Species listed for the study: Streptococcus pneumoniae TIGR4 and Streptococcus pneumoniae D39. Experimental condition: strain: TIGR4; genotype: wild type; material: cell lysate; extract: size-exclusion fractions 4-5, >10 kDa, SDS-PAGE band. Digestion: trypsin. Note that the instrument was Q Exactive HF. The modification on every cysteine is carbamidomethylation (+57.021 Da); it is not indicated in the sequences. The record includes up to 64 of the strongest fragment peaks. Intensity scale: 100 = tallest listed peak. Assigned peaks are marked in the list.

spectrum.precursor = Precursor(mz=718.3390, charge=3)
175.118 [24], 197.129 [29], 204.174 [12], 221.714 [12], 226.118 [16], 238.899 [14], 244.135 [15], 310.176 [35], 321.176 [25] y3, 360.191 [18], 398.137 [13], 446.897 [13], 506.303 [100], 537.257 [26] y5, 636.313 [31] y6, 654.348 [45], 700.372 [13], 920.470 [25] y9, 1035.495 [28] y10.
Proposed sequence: M[Oxidation]NDKGEAIDKDGNLVTDSSK
Assignment confidence: probable, 90%
Error: -0.1 ppm; Share of listed intensity explained: 27%; Bonds covered: 5 of 19; Organism: Streptococcus pneumoniae